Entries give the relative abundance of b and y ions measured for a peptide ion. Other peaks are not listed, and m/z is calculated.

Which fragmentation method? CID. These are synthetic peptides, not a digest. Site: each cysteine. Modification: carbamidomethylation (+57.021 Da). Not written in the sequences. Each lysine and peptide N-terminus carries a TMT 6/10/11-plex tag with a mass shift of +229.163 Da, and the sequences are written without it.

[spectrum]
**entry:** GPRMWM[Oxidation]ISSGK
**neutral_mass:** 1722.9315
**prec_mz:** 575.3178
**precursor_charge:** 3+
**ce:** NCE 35
mass  Intensity  Annotation
433.297  67  y2
520.329  67  y3
607.361  100  y4
720.445  33  y5

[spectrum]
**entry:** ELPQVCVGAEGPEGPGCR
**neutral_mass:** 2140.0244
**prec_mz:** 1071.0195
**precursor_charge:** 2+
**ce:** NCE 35
mass  Intensity  Annotation
359.213  27  b1
472.297  45  b2
546.245  36  y5
697.408  18  b4
796.477  27  b5
829.362  73  y8
956.507  18  b6
1029.442  27  y10
1055.576  18  b7
1086.463  36  y11
1183.634  18  b9
1185.532  18  y12
1312.677  55  b10
1345.562  36  y13
1369.698  9  b11
1444.631  18  y14
1595.794  27  b13
1652.815  9  b14
1669.742  100  y16
1782.826  18  y17

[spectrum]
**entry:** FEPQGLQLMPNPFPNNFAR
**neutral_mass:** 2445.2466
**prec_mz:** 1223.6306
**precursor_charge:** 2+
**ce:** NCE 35
mass  Intensity  Annotation
377.239  9  b1
506.281  30  b2
507.267  7  y4
603.334  1  b3
621.310  2  y5
652.814  1  y11^2
718.363  25  y6
731.393  11  b4
788.414  11  b5
858.438  1  y15^2
865.432  3  y7
901.498  14  b6
962.484  33  y8
970.994  7  y17^2
1029.557  29  b7
1035.515  1  y18^2
1076.527  5  y9
1142.641  38  b8
1173.580  100  y10
1273.681  55  b9
1304.620  35  y11
1370.734  1  b10
1417.704  16  y12
1484.777  17  b11
1545.763  14  y13
1658.847  5  y14
1715.869  10  y15
1728.898  10  b13
1843.927  1  y16
1940.980  36  y17

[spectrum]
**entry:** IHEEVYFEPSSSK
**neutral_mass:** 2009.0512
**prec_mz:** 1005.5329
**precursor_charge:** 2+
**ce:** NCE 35
mass  Intensity  Annotation
343.254  9  b1
376.276  8  y1
463.308  4  y2
480.313  12  b2
550.340  8  y3
587.303  18  y8^2
609.356  17  b3
637.372  2  y4
730.867  2  b10^2
734.425  100  y5
738.398  36  b4
765.880  1  y11^2
817.899  2  b12^2
834.409  12  y12^2
837.467  43  b5
863.467  23  y6
1010.536  7  y7
1147.599  26  b7
1173.599  42  y8
1272.667  21  y9
1276.641  63  b8
1401.710  17  y10
1460.726  1  b10
1530.753  12  y11
1634.790  3  b12
1667.811  18  y12

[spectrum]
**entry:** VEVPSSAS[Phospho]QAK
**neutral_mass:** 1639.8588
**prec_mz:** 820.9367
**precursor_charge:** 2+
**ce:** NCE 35
mass  Intensity  Annotation
329.239  17  b1
376.276  47  y1
447.313  16  y2
450.723  2  y6^2
458.281  54  b2
494.239  2  y7^2
542.766  5  y8^2
557.350  100  b3
575.371  32  y3
592.300  3  y9^2
654.402  10  b4
656.821  6  y10^2
741.434  14  b5
742.370  47  y4
813.407  2  y5
828.466  3  b6
899.504  14  b7
900.439  9  y6
987.471  34  y7
1066.502  8  b8
1084.524  43  y8
1183.592  12  y9
1194.561  3  b9
1265.598  20  b10
1312.635  4  y10

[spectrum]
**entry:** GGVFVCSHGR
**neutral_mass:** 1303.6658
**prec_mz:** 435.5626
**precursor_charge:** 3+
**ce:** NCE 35
mass  Intensity  Annotation
175.119  4  y1
185.103  6  y3^2
228.619  6  y4^2
232.140  12  y2
308.635  33  y5^2
344.213  6  b2
358.169  26  y6^2
369.199  22  y3
443.282  33  b3
456.231  58  y4
481.237  2  y8^2
509.748  1  y9^2
537.274  9  b8^2
565.784  7  b9^2
590.350  100  b4
616.262  81  y5
689.418  40  b5
715.330  14  y6
849.449  3  b6
936.481  2  b7

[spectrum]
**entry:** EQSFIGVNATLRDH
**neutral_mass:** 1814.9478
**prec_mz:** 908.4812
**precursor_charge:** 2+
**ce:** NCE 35
mass  Intensity  Annotation
359.213  3  b1
487.271  2  b2
574.303  3  b3
712.374  2  y6
721.372  8  b4
773.433  10  b12^2
826.417  4  y7
830.946  100  b13^2
834.456  9  b5
891.477  9  b6
925.485  1  y8
982.506  8  y9
990.546  5  b7
1095.591  4  y10
1104.589  2  b8
1175.626  2  b9
1242.659  2  y11
1276.673  1  b10
1329.691  3  y12
1457.750  2  y13
1660.886  3  b13

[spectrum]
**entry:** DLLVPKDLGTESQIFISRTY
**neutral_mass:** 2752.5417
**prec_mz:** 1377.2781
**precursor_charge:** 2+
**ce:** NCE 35
mass  Intensity  Annotation
458.281  10  b2
526.262  6  y4
571.365  35  b3
639.346  3  y5
670.434  46  b4
767.486  1  b5
786.414  9  y6
815.410  2  y14^2
899.499  7  y7
928.032  2  b13^2
984.575  5  b14^2
994.039  2  y15^2
1027.557  4  y8
1042.565  100  y16^2
1058.109  1  b15^2
1092.099  20  y17^2
1114.589  28  y9
1124.744  7  b6
1148.641  5  y18^2
1158.167  2  b17^2
1205.183  74  y19^2
1236.217  15  b18^2
1239.771  55  b7
1243.632  4  y10
1286.741  41  b19^2
1344.679  5  y11
1352.855  7  b8
1401.701  14  y12
1409.877  4  b9
1510.925  3  b10
1514.785  84  y13
1629.812  14  y14
1639.967  14  b11
1855.058  3  b13
1968.142  4  b14
1987.070  3  y15

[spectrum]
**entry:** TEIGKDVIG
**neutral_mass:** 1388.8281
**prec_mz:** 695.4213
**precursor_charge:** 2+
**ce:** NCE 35
mass  Intensity  Annotation
331.218  4  b1
460.260  15  b2
494.316  8  b5^2
530.316  2  y8^2
551.829  100  b6^2
573.345  8  b3
601.363  44  b7^2
630.366  5  b4
657.905  72  b8^2
760.477  1  y5
817.498  11  y6
930.582  12  y7
1059.625  5  y8